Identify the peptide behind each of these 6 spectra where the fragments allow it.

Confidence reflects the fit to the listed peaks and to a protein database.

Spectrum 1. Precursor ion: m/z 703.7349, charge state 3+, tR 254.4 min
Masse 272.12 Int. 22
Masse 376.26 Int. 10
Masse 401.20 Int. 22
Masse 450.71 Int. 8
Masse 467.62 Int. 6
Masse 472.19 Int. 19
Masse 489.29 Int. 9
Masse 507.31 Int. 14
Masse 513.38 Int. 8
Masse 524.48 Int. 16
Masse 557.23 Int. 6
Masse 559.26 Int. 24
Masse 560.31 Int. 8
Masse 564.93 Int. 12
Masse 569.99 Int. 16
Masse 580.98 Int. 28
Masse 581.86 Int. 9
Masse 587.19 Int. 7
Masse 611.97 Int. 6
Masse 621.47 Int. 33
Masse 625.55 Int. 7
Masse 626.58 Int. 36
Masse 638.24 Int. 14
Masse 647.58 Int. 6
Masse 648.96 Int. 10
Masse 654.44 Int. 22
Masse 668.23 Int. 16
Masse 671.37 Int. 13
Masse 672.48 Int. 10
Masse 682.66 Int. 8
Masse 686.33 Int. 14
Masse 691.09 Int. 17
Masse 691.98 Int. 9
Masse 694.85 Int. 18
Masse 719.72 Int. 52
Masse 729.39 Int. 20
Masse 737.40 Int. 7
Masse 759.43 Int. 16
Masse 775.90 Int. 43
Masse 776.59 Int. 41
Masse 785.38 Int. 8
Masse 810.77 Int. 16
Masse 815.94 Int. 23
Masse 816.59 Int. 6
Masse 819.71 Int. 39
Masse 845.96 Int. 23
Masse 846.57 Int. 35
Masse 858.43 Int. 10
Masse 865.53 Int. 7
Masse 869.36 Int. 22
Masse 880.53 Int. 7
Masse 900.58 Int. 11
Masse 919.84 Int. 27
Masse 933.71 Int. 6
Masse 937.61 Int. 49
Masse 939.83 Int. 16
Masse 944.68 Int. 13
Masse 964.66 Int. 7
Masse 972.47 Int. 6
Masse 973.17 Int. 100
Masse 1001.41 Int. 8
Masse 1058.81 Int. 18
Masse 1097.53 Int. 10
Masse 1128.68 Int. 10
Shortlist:
1) [TMT6plex]-LAPLLQC[Carbamidomethyl]LIEGLSAEPR	90%
Protein's organism: Rattus norvegicus | Precursor neutral mass: 2108.183 Da
Matched peaks: 719.72: b11(2+), 775.90: b12(2+), 819.71: b13(2+), 626.58: b9(2+), 919.84: b15(2+), 559.26: y5, 845.96: b14-H2O(2+), 401.20: y3, 272.12: y2, 729.39: y7, 472.19: y4, 691.09: b10(2+), 569.99: b8(2+), 858.43: y8, 560.31: y5 13C, 737.40: b5, 865.53: b6

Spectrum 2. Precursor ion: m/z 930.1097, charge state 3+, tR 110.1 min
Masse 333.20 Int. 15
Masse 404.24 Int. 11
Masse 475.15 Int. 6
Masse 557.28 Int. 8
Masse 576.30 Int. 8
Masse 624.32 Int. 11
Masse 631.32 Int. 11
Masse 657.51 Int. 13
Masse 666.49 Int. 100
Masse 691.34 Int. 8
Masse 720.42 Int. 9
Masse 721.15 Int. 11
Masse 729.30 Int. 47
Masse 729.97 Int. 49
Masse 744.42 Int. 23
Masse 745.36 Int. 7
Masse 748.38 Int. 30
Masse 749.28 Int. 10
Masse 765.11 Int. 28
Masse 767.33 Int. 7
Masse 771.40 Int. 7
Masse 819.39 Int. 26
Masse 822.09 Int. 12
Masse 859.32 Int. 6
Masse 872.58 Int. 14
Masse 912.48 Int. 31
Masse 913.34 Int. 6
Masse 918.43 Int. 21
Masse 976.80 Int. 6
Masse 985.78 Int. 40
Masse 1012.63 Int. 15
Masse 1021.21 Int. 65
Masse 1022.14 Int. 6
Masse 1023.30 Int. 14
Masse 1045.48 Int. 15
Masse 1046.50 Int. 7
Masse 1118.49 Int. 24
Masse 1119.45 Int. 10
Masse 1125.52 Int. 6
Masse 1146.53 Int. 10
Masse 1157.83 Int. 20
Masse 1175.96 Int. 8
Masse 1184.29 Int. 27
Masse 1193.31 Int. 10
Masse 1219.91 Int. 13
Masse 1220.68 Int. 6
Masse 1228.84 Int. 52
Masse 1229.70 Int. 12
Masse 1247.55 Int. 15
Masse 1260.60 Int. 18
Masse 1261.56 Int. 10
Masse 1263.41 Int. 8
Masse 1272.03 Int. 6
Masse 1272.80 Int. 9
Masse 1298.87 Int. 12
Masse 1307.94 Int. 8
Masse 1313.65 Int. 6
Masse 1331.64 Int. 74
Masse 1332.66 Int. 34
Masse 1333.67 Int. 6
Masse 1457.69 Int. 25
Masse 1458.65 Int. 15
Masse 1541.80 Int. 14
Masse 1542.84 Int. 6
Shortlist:
1) [TMT6plex]-SEGQLN[Deamidated]GETNAPIEGNQAGDTAASAR	95%
Precursor neutral mass: 2787.307 Da
Matched peaks: 666.49: b11(2+), 1331.64: b11, 1021.21: b18(2+), 1228.84: b23(2+), 729.30: y15(2+), 985.78: b17(2+), 1332.66: b11 13C, 912.48: b16-H2O(2+), 748.38: y8, 765.11: y16(2+), 1184.29: b22-H2O(2+), 819.39: y9, 1457.69: y15, 1118.49: y12, 744.42: b5, 1157.83: b21(2+), 1260.60: b10, 1045.48: b8, 1247.55: y13, 333.20: y3, 1458.65: y15 13C, 1023.30: y21(2+), 1541.80: b13, 872.58: y18(2+), 1298.87: b25-H2O(2+), 822.09: y17(2+), 404.24: y4, 624.32: y13(2+), 631.32: b4, 1261.56: b10 13C, 1193.31: b22(2+), 1146.53: b9, 749.28: y8 13C, 1119.45: y12 13C, 720.42: y15-H2O(2+), 1307.94: b25(2+), 576.30: y6, 691.34: y7, 745.36: b5 13C, 771.40: b13(2+), 1046.50: b8 13C, 859.32: b6, 1313.65: b11-H2O, 1272.03: b24(2+), 1542.84: b13 13C

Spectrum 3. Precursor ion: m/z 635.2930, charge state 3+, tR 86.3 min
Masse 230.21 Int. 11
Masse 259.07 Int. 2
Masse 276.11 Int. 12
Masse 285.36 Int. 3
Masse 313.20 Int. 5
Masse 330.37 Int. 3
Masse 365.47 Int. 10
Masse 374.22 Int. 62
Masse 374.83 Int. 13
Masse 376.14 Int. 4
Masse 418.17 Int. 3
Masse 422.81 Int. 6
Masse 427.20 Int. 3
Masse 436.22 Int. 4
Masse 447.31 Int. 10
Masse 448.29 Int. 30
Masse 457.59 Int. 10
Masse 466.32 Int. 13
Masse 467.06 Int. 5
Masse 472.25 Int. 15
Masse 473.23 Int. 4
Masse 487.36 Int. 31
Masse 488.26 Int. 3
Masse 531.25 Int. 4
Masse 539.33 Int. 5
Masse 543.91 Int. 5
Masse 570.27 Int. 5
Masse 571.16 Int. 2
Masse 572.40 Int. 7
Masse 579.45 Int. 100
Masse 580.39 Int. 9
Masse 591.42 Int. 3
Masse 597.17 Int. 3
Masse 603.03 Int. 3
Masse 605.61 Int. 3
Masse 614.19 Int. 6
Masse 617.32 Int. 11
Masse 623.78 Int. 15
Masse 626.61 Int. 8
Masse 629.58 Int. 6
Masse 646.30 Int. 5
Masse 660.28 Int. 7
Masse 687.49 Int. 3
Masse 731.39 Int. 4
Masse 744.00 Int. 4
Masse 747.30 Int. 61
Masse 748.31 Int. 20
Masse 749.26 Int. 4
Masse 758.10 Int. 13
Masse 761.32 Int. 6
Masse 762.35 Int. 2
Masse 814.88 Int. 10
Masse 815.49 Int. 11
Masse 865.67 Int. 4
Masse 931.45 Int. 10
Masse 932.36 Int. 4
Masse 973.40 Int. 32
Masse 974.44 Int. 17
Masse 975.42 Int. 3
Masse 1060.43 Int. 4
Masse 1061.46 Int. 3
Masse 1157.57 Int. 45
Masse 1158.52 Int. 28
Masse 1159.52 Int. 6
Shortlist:
1) DC[Carbamidomethyl]NK[TMT6plex]PSPDDDIQDR	99%
Protein's organism: Rattus norvegicus | Precursor neutral mass: 1902.857 Da
Matched peaks: 579.45: y10(2+), 374.22: b4(2+), 747.30: b4, 1157.57: y10, 973.40: y8, 487.36: y8(2+), 1158.52: y10 13C, 748.31: b4 13C, 974.44: y8 13C, 466.32: b6(2+), 758.10: y11(2+), 276.11: b2, 931.45: b6, 814.88: y12(2+), 572.40: b8(2+), 761.32: y6, 422.81: b5(2+), 646.30: y5, 531.25: y4, 1060.43: y9, 744.00: b11(2+), 932.36: b6 13C, 1061.46: y9 13C, 687.49: b10(2+), 418.17: y3, 762.35: y6 13C

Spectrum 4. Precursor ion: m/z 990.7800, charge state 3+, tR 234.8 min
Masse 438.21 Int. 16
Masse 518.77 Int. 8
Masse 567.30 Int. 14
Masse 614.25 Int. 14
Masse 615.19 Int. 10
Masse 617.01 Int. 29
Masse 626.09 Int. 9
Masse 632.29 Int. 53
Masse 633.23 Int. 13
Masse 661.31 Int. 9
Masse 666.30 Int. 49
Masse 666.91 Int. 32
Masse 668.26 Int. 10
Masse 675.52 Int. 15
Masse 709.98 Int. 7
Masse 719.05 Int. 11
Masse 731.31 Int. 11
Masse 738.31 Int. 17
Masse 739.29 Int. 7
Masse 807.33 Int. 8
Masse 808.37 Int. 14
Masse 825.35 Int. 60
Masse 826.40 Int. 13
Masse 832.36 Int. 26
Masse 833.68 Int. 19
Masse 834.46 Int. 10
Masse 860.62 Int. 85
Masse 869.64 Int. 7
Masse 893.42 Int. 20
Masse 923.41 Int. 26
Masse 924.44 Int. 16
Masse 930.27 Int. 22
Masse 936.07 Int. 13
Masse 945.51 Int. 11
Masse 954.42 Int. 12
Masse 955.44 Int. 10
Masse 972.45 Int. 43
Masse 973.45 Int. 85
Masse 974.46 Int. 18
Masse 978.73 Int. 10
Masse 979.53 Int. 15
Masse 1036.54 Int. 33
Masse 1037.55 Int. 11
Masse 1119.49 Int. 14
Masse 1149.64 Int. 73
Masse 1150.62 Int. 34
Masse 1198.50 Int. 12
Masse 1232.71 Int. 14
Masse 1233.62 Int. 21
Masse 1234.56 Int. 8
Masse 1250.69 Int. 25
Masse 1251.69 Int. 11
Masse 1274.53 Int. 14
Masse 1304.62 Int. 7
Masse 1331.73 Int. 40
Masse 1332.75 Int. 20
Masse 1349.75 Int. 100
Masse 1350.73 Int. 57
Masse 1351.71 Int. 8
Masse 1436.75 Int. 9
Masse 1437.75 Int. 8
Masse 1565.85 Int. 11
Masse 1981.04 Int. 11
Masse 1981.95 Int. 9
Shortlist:
1) [TMT6plex]-DNSDFDLLTVSETANEPPQDEGNSF	99%
Precursor neutral mass: 2969.318 Da
Matched peaks: 1349.75: b10, 860.62: b14-H2O(2+), 973.45: y9-NH3, 1149.64: b8, 1350.73: b10 13C, 972.45: y9-H2O, 1331.73: b10-H2O, 1150.62: b8 13C, 1036.54: b7, 923.41: b6, 1250.69: b9, 1233.62: y11 or b9-NH3, 893.42: y8, 974.46: y9-NH3 13C, 924.44: b6 13C, 675.52: b10(2+), 1119.49: y10, 1232.71: b9-H2O, 808.37: b5, 1274.53: b21(2+), 1565.85: b12, 1037.55: b7 13C, 1251.69: b9 13C, 1981.04: b16, 719.05: b11(2+), 668.26: y6, 661.31: b4, 1436.75: b11, 626.09: b9(2+), 1981.95: b16 13C, 518.77: b7(2+), 1437.75: b11 13C, 869.64: b14(2+), 1304.62: y12

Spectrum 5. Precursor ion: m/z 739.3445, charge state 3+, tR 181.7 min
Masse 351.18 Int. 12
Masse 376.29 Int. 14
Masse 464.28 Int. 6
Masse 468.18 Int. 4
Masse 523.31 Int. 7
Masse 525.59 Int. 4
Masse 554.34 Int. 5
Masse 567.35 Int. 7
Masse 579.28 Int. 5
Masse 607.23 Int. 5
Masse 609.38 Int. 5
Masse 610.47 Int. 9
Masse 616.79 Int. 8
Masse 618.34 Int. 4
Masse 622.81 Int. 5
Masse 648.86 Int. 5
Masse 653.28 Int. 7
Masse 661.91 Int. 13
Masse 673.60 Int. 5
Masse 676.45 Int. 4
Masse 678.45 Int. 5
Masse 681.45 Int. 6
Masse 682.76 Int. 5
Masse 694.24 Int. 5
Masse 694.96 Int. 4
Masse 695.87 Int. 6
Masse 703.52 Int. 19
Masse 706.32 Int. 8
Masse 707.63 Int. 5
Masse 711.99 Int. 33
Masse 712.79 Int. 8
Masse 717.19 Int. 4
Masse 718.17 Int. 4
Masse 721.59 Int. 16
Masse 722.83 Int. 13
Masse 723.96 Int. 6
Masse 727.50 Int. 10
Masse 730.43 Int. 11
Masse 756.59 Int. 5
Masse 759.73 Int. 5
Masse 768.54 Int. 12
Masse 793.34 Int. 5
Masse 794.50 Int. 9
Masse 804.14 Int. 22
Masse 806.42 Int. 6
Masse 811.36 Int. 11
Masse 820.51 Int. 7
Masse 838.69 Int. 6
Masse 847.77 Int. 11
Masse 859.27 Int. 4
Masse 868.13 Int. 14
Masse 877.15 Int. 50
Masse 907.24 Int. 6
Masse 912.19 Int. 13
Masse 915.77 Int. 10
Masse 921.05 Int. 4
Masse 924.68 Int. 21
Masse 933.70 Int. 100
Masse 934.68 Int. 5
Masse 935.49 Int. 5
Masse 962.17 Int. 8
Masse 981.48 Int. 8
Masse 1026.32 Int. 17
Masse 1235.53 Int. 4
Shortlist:
1) [TMT6plex]-M[Oxidation]TEAQEDGQSTSELIGQF	90%
Protein's organism: Rattus norvegicus | Precursor neutral mass: 2215.012 Da
Matched peaks: 933.70: b15(2+), 877.15: b14(2+), 711.99: b11(2+), 924.68: b15-H2O(2+), 703.52: b11-H2O(2+), 1026.32: b17(2+), 868.13: b14-H2O(2+), 661.91: b10(2+), 351.18: y3, 811.36: b13-H2O(2+), 706.32: y6, 962.17: b16(2+), 981.48: y9, 820.51: b13(2+), 806.42: b5, 464.28: y4, 607.23: b3, 793.34: y7, 579.28: a3, 678.45: b4, 618.34: b9(2+), 1235.53: b9

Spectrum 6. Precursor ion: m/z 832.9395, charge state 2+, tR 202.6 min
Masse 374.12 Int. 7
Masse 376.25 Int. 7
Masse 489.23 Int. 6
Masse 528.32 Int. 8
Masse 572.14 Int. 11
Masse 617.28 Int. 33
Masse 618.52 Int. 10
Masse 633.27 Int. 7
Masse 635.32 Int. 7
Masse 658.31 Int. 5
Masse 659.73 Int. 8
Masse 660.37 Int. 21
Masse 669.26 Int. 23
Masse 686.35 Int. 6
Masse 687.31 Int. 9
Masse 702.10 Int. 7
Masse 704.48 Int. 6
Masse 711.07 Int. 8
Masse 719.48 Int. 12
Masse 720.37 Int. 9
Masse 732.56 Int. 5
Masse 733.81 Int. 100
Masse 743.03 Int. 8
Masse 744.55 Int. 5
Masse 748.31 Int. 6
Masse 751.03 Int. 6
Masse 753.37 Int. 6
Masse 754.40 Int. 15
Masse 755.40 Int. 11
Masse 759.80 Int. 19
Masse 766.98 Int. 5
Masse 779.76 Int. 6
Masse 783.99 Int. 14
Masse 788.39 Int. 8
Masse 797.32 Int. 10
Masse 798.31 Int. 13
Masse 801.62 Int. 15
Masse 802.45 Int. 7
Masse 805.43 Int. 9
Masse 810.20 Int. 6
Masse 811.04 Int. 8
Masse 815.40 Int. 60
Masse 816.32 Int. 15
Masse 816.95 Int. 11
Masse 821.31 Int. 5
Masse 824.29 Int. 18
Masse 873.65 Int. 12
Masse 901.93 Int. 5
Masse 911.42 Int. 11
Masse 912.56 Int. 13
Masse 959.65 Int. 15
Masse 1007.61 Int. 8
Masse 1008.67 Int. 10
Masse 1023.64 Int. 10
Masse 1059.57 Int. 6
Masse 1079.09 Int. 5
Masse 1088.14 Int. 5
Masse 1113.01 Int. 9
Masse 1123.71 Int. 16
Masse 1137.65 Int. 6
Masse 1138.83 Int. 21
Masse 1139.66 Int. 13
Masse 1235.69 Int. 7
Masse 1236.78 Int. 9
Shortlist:
1) [TMT6plex]-QVAPEPGVEVTFY	35%
2) another sequence or form	65%
Precursor neutral mass: 1663.864 Da
Matched peaks: 754.40: b5, 911.42: y8, 1007.61: b8, 528.32: b3, 1235.69: b10, 1137.65: y10, 658.31: y5

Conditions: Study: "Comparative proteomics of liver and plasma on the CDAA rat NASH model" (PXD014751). Sample source (organism): Rattus norvegicus. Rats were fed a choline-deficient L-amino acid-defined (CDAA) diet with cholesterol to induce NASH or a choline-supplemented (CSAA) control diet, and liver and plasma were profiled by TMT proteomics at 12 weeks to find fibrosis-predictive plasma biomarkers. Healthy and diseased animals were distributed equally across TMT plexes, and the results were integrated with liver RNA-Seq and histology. Conditions of this sample: strain: Han Wistar (RjHan:WI); time: 12 weeks on diet; diet: CDAA and CSAA animals mixed in one TMT plex. Digestion enzyme: trypsin. For these measurements the instrument was Orbitrap Fusion Lumos and fragmentation was done by CID. Fragment masses are of low resolution, good to about 0.5 m/z.